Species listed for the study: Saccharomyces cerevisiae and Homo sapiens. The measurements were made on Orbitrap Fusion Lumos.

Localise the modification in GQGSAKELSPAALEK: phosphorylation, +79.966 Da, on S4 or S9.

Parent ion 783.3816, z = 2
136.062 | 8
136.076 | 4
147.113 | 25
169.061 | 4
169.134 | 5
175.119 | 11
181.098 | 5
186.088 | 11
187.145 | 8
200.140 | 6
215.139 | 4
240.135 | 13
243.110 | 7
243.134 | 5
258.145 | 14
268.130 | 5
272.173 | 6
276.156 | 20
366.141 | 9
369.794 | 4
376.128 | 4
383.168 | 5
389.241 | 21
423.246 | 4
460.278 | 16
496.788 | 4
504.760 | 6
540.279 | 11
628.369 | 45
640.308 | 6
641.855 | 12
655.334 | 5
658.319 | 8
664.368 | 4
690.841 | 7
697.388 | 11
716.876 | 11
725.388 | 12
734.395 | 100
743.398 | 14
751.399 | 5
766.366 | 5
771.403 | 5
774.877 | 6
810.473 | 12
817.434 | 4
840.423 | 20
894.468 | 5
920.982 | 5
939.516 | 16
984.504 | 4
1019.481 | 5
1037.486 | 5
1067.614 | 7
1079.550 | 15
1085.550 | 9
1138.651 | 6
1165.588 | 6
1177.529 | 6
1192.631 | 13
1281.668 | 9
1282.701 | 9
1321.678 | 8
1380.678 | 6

The answer is S9, corresponding to GQGSAKELS(ph)PAALEK. It is S9, and not S4, that fits b_7 at 658.319, b_8 at 771.403 and y_10 at 1165.588.

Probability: 99%
Fragment matches: y_1 = 147.113, b_2-NH3 = 169.061, b_2 = 186.088, int(AK) = 200.140, int(EL-CO) = 215.139, int(PAA) = 240.135, b_3 = 243.110, int(EL) = 243.134, y_2-H2O = 258.145, y_2 = 276.156, b_5-H2O = 383.168, y_3 = 389.241, y_4 = 460.278, b_11-H3PO4 2+ = 504.760, b_12-H3PO4 2+ = 540.279, y_6 = 628.369, b_7-H2O = 640.308, y_13-H3PO4 2+ = 641.855, b_7 = 658.319, y_13 2+ = 690.841, y_7-H3PO4 = 697.388, precursor-H3PO4 2+ = 734.395, a_8 = 743.398, b_8 = 771.403, precursor-NH3 2+ = 774.877, y_8-H3PO4 = 810.473, b_9-H3PO4 = 840.423, y_9-H3PO4 = 939.516, y_9-H2O = 1019.481, y_9 = 1037.486, y_10-H3PO4 = 1067.614, b_12-H3PO4 = 1079.550, y_11-H3PO4 = 1138.651, y_10 = 1165.588, b_12 = 1177.529, b_13-H3PO4 = 1192.631, y_13-H3PO4 = 1282.701, b_14-H3PO4 = 1321.678, y_13 = 1380.678